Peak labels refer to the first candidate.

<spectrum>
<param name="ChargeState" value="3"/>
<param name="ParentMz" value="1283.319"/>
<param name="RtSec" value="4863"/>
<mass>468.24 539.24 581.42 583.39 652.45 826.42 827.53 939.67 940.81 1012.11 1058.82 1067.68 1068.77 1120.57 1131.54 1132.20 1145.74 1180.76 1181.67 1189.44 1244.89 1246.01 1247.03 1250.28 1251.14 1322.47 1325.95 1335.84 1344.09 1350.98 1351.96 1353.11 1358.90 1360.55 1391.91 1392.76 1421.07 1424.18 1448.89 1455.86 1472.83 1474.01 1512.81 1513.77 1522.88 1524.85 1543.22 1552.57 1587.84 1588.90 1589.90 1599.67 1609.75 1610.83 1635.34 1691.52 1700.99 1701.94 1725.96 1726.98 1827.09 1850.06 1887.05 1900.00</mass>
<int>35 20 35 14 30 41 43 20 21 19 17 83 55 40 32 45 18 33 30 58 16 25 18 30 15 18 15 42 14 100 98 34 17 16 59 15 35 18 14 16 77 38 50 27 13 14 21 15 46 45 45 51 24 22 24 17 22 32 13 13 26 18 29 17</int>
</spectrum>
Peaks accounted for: b5 = 468.24 | b6 = 581.42 | b7 = 652.45 | y8 = 826.42 | y9 = 939.67 | b20++ = 1012.11 | y11 = 1067.68 | y11 M+1 = 1068.77 | y23++ = 1131.54 | b12 = 1145.74 | y12 = 1180.76 | y12 M+1 = 1181.67 | b27-H2O++ = 1325.95 | y14 = 1350.98 | y14 M+1 = 1351.96 | y28++ = 1421.07 | y15-NH3 = 1448.89 | b15 = 1472.83 | b15 M+1 = 1474.01 | y30++ = 1512.81 | y16 = 1522.88 | b16 = 1587.84 | b16 M+1 = 1588.90 | b17 = 1700.99
Top candidate: (-17.03)-QVSGLLAGDIAHVLDDIGQHTDSGDGLLGAISTSAGYLK
Assignment confidence: secure
Mods: cyclisation to pyroglutamate on the N-terminus | Calculated mass: 3846.9276 Da | Bond coverage: 16 of 38

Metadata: The specimen is from Cutibacterium granulosum DSM 20700. Digestion of the proteins employed trypsin. Recorded with CID fragmentation (instrument: Orbitrap Fusion Lumos). Fragments were measured at unit resolution, so match them within 0.5 m/z.